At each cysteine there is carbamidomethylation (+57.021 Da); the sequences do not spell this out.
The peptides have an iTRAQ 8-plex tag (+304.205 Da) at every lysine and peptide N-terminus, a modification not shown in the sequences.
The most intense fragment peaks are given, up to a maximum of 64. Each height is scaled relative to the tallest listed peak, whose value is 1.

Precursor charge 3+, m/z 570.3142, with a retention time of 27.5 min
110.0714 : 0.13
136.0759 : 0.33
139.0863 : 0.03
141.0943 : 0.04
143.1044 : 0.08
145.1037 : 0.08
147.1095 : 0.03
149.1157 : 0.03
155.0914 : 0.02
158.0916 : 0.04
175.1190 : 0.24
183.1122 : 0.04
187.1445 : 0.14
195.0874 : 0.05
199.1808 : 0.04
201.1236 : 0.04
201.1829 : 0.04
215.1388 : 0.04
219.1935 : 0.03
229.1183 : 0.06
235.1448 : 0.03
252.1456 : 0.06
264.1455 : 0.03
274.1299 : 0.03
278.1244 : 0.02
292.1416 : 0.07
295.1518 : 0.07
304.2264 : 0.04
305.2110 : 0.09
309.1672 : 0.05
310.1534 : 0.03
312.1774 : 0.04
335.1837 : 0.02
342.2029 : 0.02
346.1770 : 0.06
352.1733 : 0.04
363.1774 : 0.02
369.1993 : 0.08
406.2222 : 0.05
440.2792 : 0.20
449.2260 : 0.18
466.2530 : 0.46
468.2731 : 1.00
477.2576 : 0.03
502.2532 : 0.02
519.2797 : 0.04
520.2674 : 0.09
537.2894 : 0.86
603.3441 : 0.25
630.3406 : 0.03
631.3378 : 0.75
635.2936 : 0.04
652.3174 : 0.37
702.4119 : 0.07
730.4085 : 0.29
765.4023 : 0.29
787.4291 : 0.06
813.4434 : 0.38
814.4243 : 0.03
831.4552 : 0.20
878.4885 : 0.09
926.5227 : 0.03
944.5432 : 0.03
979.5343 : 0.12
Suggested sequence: YYVTIIDAPGHR 0.99
Elemental formula: C72[13C]7H121N20[15N]O21
Calculated mass: 1707.9251 Da
Bond coverage: 11 of 11
Protein: Elongation factor 1-alpha 1 (EEF1A1, Q66RN5)
Residues: 85-96
Organism: Felis catus
Observed mass: 1707.921 Da
Fragment assignments:
468.2731: b1
537.2894: y5
631.3378: b2
466.2530: y4
813.4434: b4-H2O
652.3174: y6
136.0759: immonium Y
730.4085: b3
765.4023: y7
603.3441: a2
175.1190: y1
831.4552: b4
440.2792: a1
449.2260: y4-NH3
187.1445: internal-TI-CO
110.0714: immonium H
979.5343: y9
305.2110: cleaved tag
878.4885: y8
520.2674: y5-NH3
369.1993: y3
295.1518: y2-NH3
702.4119: a3
292.1416: internal-PGH
229.1183: internal-ID
195.0874: internal-GH
635.2936: y6-NH3
183.1122: internal-VT-H2O
201.1236: internal-VT
158.0916: y1-NH3
312.1774: y2
352.1733: y3-NH3
215.1388: internal-TI
944.5432: b5
926.5227: b5-H2O
363.1774: internal-APGH
342.2029: internal-IID

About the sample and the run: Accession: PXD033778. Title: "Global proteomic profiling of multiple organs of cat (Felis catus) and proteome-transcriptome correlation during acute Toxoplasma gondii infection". Biological source: Felis catus. The sample: time: 7 days post-infection. Proteins were subjected to digestion with trypsin. Measurements were performed with TripleTOF 5600 as the instrument.